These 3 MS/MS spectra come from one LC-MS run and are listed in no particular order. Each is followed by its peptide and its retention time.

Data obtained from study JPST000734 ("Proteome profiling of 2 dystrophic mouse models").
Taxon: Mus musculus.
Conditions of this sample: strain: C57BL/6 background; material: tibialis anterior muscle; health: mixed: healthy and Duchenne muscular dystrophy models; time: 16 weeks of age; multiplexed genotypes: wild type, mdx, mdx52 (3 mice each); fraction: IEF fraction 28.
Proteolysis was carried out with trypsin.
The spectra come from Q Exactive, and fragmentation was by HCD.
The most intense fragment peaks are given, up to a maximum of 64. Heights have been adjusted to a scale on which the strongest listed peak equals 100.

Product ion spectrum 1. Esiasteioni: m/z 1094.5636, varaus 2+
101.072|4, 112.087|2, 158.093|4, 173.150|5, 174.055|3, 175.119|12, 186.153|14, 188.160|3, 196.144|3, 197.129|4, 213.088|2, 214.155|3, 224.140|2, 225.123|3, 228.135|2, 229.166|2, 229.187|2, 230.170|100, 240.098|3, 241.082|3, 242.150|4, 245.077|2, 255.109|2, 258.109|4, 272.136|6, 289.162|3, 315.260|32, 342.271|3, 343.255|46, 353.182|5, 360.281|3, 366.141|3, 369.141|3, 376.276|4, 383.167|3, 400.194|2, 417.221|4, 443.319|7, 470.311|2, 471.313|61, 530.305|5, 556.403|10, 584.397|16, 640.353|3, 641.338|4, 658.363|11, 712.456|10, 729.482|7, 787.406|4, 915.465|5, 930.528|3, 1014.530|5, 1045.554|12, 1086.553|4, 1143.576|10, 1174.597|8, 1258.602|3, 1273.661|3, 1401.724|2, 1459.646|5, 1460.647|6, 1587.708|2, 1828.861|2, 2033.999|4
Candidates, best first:
  [TMT6plex]-IQIQW[Dioxidation]DEVQEQLQNR [90%]
Labelled peaks:
- Imm-Q, 101.072
- Imm-R-NH3, 112.087
- y1-NH3+, 158.093
- y1+, 175.119
- QI-CO internal, 214.155
- VQ internal, 228.135
- whole tag, 230.170
- QE-H2O internal, 240.098
- QI internal, 242.150
- DE internal, 245.077
- QE internal, 258.109
- y2-NH3+, 272.136
- y2+, 289.162
- a1+, 315.260
- b1+, 343.255
- y3-NH3+, 400.194
- y3+, 417.221
- a2+, 443.319
- b2+, 471.313
- y4+, 530.305
- a3+, 556.403
- b3+, 584.397
- y5-NH3+, 641.338
- y5+, 658.363
- b4+, 712.456
- y6+, 787.406
- y7+, 915.465
- b5+, 930.528
- y8+, 1014.530
- b6+, 1045.554
- y9+, 1143.576
- b7+, 1174.597
- y10+, 1258.602
- b8+, 1273.661
- b9+, 1401.724
- y11-NH3+, 1459.646
- y11-NH3+ iso1, 1460.647
- y12-NH3+, 1587.708
- y14-NH3+, 1828.861
Retention time: 52.3 min

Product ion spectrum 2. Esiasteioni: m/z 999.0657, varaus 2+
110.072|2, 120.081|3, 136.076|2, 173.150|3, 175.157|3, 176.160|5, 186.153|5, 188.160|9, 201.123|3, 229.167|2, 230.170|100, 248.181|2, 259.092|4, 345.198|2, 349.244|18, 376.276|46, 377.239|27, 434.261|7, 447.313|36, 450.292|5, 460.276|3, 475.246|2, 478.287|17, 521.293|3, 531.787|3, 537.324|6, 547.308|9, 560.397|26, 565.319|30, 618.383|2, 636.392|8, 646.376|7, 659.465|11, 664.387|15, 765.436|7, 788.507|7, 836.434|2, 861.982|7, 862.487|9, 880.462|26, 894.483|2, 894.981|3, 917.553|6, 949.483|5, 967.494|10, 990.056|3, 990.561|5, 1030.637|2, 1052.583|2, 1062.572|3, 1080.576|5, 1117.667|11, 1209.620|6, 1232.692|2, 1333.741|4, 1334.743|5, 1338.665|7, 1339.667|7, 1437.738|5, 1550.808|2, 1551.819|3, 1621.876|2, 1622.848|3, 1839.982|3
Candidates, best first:
  [TMT6plex]-FTSVTDSLEQ[Deamidated]VLAK[TMT6plex] [99%]
Labelled peaks:
- Imm-F, 120.081
- VT internal, 201.123
- whole tag, 230.170
- EQ[Deamidated] internal, 259.092
- a1+, 349.244
- y1+, 376.276
- b1+, 377.239
- y2+, 447.313
- a2+, 450.292
- b2-H2O+, 460.276
- b2+, 478.287
- a3+, 537.324
- b3-H2O+, 547.308
- y3+, 560.397
- b3+, 565.319
- a4+, 636.392
- b4-H2O+, 646.376
- y4+, 659.465
- b4+, 664.387
- b5+, 765.436
- y5+, 788.507
- b6+, 880.462
- y6+, 917.553
- b7-H2O+, 949.483
- b7+, 967.494
- precursor-H2O++, 990.056
- precursor-H2O++ iso1, 990.561
- y7+, 1030.637
- a8+, 1052.583
- b8-H2O+, 1062.572
- b8+, 1080.576
- y8+, 1117.667
- b9+, 1209.620
- y9+, 1232.692
- y10+, 1333.741
- y10+ iso1, 1334.743
- b10+, 1338.665
- b10+ iso1, 1339.667
- b11+, 1437.738
- b12+, 1550.808
- b12+ iso1, 1551.819
Retention time: 59.6 min

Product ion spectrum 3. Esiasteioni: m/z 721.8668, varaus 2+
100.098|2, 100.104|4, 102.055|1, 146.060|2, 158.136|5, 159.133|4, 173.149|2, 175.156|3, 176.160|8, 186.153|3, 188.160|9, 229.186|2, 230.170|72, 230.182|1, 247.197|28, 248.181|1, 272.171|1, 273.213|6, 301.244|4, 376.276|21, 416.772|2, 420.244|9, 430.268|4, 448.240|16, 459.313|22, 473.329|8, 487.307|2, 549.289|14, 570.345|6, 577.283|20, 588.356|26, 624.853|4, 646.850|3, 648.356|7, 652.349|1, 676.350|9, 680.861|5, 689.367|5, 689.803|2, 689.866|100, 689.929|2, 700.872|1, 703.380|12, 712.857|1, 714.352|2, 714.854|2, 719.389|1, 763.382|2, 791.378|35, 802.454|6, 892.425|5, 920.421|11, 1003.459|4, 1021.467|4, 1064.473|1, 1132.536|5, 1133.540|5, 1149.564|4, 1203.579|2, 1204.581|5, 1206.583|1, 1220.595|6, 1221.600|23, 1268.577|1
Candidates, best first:
  [TMT6plex]-W[Dioxidation]EVDEM[Oxidation]K[TMT6plex] [90%]
Labelled peaks:
- Imm-E, 102.055
- whole tag, 230.170
- y1+, 376.276
- a1+, 420.244
- b1+, 448.240
- y2-CH4SO+, 459.313
- a2+, 549.289
- b2+, 577.283
- y3-CH4SO+, 588.356
- a3+, 648.356
- y3+, 652.349
- b3+, 676.350
- precursor-CH4SO++, 689.866
- y4-CH4SO+, 703.380
- precursor-H2O++, 712.857
- a4+, 763.382
- b4+, 791.378
- y5-CH4SO+, 802.454
- a5+, 892.425
- b5+, 920.421
- b6-CH4SO+, 1003.459
Retention time: 35.9 min